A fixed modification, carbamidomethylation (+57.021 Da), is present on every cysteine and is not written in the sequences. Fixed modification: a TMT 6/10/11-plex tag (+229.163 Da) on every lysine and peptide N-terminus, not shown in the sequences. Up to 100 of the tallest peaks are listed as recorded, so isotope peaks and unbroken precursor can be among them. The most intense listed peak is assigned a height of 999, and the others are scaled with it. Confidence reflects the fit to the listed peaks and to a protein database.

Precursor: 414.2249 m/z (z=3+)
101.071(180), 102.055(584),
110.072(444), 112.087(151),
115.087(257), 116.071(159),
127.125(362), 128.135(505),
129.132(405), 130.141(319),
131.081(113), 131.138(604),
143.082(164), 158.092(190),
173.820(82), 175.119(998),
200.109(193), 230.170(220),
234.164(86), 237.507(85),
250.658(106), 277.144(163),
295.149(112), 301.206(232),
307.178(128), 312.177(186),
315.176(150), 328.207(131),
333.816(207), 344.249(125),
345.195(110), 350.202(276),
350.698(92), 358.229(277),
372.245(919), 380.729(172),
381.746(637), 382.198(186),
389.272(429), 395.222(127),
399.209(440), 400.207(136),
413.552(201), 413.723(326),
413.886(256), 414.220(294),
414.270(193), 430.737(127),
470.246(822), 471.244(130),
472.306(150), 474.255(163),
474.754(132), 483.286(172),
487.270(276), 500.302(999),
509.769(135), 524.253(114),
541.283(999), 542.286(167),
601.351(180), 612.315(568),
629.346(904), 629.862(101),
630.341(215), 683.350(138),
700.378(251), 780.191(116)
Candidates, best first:
#1 AAQEAAASHR: 99%
Bonds covered: 9 of 9
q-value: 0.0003
Species: Gallus gallus
Neutral mass: 1239.653 Da
Order not shown by the fragments: none
Fragment matches:
175.12 y1
312.18 y2
399.21 y3
200.11 y3++
470.25 y4
541.28 y5
612.32 y6
301.21 b1
372.25 b2
500.30 b3
629.35 b4
700.38 b5
158.09 y1-NH3
295.15 y2-NH3
524.25 y5-NH3
683.35 b5-NH3
344.25 a2
472.31 a3
601.35 a4
115.09 internal AA-CO
143.08 internal AA
101.07 immonium Q
102.06 immonium E
110.07 immonium H
112.09 immonium R-NH3
230.17 cleaved tag
127.13 reporter ion
128.14 reporter ion
129.13 reporter ion
130.14 reporter ion
131.14 reporter ion
542.29 y5 M+1

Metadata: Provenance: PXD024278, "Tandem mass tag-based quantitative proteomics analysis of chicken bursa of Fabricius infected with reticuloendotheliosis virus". The sample was sourced from Gallus gallus. Sample details: strain: specific-pathogen-free chicken; material: bursa of Fabricius; fraction: 5. The protease here was trypsin. Spectra were acquired by HCD fragmentation; the instrument was Q Exactive Plus.